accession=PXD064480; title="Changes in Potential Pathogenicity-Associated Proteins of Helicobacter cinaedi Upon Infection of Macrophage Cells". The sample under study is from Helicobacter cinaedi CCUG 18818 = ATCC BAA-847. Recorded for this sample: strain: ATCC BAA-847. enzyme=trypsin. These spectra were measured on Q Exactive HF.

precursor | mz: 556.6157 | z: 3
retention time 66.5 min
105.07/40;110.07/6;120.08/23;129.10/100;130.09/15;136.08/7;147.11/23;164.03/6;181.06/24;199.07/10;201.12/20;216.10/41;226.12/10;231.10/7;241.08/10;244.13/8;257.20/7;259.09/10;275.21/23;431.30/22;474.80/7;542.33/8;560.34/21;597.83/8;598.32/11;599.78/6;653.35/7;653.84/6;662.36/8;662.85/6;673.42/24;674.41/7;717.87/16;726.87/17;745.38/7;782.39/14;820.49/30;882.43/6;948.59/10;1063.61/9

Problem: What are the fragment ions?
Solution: 147.11 y1 | 275.21 y2 | 431.30 y4 | 560.34 y5 | 673.42 y6 | 820.49 y7 | 948.59 y8 | 474.80 y8 2+ | 1063.61 y9 | 597.83 y10 2+ | 662.36 y11 2+ | 726.87 y12 2+ | 216.10 b2 | 129.10 y1-H2O | 130.09 y1-NH3 | 257.20 y2-H2O | 542.33 y5-H2O | 653.35 y11-H2O 2+ | 653.84 y11-NH3 2+ | 717.87 y12-H2O 2+ | 782.39 y13-NH3 2+ | 199.07 b2-NH3 | 231.10 internal-EE-CO | 241.08 internal-EE-H2O | 244.13 internal-DK | 259.09 internal-EE | 120.08 immonium F

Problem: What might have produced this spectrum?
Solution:
1) SQEEMDKFLEGVKK, probability 99%

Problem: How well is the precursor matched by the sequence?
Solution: m/z (calc) = 556.6152; error = +1.0 ppm.

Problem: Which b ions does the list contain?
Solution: b2.

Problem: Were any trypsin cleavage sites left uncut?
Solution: The enzyme failed to cut after K7 and K13, giving a count of 2.